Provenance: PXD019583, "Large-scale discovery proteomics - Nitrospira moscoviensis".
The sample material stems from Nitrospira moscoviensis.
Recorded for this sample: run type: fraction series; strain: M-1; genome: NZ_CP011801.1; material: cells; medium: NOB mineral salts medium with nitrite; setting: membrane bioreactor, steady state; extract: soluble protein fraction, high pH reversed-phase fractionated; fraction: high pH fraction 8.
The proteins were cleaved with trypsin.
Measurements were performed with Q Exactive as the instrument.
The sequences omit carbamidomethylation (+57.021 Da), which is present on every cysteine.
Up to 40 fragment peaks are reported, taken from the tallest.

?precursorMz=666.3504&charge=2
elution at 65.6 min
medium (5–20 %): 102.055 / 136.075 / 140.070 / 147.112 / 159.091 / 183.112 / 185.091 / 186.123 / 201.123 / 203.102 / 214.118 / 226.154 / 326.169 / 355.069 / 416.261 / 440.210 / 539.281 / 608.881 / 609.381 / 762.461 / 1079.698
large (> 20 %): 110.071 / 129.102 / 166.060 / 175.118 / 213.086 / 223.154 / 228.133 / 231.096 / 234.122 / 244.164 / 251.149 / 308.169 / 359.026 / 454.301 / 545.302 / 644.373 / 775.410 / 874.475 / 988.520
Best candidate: ETINVMVEQLR - 0.99
Modified residues: none
Molecular formula: C56H98N16O19S
Calculated mass: 1330.6915 Da
Mass error: -3.9 ppm
Intensity explained: 40%
Protein's organism: Nitrospira moscoviensis
Annotation: 102.06 a1, 175.12 y1, 203.10 a2, 213.09 b2-H2O, 231.10 b2, 326.17 b3-H2O, 416.26 y3, 440.21 b4-H2O, 539.28 b5-H2O, 545.30 y4, 644.37 y5, 775.41 y6, 874.48 y7, 988.52 y8